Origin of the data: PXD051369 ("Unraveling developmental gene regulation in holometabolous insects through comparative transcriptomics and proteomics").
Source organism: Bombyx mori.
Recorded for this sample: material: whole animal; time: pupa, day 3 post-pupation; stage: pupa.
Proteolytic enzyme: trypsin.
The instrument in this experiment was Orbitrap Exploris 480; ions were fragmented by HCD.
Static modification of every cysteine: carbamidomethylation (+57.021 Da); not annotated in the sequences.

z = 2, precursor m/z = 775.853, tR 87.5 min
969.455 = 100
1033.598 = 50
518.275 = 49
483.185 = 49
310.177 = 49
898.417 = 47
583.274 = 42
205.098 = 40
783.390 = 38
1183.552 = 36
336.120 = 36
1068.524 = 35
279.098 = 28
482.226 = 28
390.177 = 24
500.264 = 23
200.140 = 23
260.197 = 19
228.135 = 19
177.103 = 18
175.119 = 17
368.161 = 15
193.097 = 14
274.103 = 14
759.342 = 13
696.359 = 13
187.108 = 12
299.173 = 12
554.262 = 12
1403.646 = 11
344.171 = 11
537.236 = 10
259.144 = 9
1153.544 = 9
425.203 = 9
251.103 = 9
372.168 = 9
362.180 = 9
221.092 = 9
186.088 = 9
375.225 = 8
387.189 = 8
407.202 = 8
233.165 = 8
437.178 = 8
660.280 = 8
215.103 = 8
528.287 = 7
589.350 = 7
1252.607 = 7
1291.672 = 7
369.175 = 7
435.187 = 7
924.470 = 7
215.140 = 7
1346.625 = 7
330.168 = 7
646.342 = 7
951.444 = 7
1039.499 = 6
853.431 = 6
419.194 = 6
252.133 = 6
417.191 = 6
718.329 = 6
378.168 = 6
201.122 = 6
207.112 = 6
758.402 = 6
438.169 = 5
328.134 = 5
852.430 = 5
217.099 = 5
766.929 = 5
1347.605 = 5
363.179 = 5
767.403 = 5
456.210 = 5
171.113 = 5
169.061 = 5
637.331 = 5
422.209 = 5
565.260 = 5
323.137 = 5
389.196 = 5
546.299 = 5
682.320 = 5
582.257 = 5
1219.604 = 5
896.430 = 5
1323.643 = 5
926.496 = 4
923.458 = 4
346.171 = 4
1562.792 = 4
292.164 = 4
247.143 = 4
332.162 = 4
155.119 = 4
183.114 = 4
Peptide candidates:
* FGYDVADSLTGDYK	firm, 99%
Matched intensity: 55%
Residues the ladder does not order: Y13-K14
Peaks accounted for: 171.113 is internal-VA, 177.103 is a2, 183.114 is internal-SL-H2O, 187.108 is internal-DV-CO, 193.097 is internal-GY-CO, 201.122 is internal-SL, 205.098 is b2, 215.103 is internal-DV, 215.140 is internal-LT, 221.092 is internal-GY, 251.103 is internal-YD-CO, 274.103 is internal-ADS, 279.098 is internal-YD, 310.177 is y2, 336.120 is internal-GYD, 368.161 is b3, 378.168 is internal-YDV, 387.189 is internal-ADSL, 425.203 is y3, 435.187 is internal-GYDV, 482.226 is y4, 483.185 is b4, 554.262 is a5, 565.260 is y5-H2O, 582.257 is b5, 583.274 is y5, 696.359 is y6, 783.390 is y7, 898.417 is y8, 951.444 is y9-H2O, 969.455 is y9, 1068.524 is y10, 1183.552 is y11, 1346.625 is y12, 1403.646 is y13